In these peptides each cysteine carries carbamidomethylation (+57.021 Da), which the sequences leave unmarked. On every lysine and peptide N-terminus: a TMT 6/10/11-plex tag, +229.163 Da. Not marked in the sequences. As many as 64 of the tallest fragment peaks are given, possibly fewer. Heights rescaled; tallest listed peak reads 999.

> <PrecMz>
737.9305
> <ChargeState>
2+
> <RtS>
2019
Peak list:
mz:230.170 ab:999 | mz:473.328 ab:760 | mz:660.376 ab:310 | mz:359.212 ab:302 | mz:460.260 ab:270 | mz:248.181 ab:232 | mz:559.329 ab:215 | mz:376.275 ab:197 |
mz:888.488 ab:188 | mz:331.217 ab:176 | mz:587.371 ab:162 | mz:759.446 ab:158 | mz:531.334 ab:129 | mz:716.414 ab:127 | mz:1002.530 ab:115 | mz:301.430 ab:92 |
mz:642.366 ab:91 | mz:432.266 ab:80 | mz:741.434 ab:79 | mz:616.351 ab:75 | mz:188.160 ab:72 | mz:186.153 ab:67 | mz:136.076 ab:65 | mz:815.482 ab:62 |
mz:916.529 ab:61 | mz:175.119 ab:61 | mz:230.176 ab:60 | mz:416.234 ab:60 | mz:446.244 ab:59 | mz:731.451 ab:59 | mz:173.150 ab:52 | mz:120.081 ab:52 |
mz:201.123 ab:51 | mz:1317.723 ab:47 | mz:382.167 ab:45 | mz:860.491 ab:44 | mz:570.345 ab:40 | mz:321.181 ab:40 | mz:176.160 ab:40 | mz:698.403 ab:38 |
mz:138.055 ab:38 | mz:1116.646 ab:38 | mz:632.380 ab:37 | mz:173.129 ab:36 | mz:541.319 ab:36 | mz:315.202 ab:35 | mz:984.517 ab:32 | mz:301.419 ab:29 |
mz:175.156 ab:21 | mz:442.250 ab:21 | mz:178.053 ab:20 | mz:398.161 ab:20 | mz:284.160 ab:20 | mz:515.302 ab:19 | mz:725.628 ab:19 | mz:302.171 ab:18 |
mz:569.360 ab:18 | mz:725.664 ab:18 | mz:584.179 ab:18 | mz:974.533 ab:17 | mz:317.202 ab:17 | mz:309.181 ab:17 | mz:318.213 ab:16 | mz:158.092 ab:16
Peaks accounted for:
376.275,y1
473.328,y2
587.371,y3
716.414,y4
815.482,y5
916.529,y6
1116.646,y8
359.212,b1
460.260,b2
559.329,b3
660.376,b4
759.446,b5
888.488,b6
1002.530,b7
569.360,y3-H2O
570.345,y3-NH3
698.403,y4-H2O
442.250,b2-H2O
541.319,b3-H2O
642.366,b4-H2O
741.434,b5-H2O
984.517,b7-H2O
331.217,a1
432.266,a2
531.334,a3
632.380,a4
731.451,a5
860.491,a6
974.533,a7
173.129,TV-CO internal
201.123,TV internal
284.160,TVT-H2O internal
302.171,TVT internal
230.170,intact tag
Top candidate: ETVTVENPK [0.99]
Modifications: only the fixed ones
Molecular formula: C59[13C]8H113N13[15N]2O21
Theoretical neutral mass: 1473.8445 Da
Backbone bonds with an ion: 8 of 8
Organism: Mus musculus
Observed mass: 1473.846 Da
Residues the ladder does not order: none

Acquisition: Species of origin: Mus musculus. The digesting enzyme was trypsin. MS/MS on Q Exactive HF, fragmentation by HCD.